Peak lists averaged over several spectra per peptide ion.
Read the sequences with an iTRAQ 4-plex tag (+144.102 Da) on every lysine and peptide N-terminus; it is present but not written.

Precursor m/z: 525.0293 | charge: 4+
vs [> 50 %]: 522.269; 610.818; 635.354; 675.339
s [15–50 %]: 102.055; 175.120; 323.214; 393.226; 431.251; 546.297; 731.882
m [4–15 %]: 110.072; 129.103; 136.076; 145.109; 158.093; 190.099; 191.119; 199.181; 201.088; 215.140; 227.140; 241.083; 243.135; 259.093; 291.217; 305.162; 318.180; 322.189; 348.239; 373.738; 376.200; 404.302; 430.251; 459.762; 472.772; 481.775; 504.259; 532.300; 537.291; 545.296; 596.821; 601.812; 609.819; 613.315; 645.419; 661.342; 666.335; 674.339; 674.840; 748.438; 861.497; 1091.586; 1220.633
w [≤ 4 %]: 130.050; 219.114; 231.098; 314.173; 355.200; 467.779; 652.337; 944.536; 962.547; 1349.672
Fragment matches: y4 = 522.269, b9 2+ = 675.339, b8 2+ = 610.818, y5 = 635.354, b7 2+ = 546.297, y3 = 393.226, b5 2+ = 431.251, y1 = 175.120, immonium E = 102.055, b3 2+ = 323.214, b10 2+ = 731.882, b6 2+ = 481.775, b6-H2O 2+ = 472.772, y6 = 748.438, y2 = 322.189, b7-H2O 2+ = 537.291, y4-H2O = 504.259, b3 = 645.419, y2-NH3 = 305.162, b5 = 861.497, b9-H2O 2+ = 666.335, y1-NH3 = 158.093, internal EE-H2O = 241.083, internal EE = 259.093, internal EL = 243.135, b8-H2O 2+ = 601.812, internal EL-CO = 215.140, whole tag = 145.109, y3-NH3 = 376.200, y5 2+ = 318.180, internal AF-CO = 191.119, b8 = 1220.633, b7 = 1091.586, internal EA = 201.088, b4 2+ = 373.738, b6-H2O = 944.536, internal TE = 231.098, internal IEA = 314.173, internal AF = 219.114, b6 = 962.547, b9 = 1349.672
Peptide call: LKDTDTEEELIEAFR
Match probability: 99%
Lower-ranked matches: none found
Formula: C86[13C]6H149N21[15N]2O32
Intensity explained: 83%
Cleavages seen: 12 of 14
From protein: Calmodulin (CAM, P62203)
Organism: Plasmodium falciparum
Residues whose order the peaks leave open: L1-D3

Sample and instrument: Sample origin: Plasmodium falciparum. Fragmentation technique: HCD.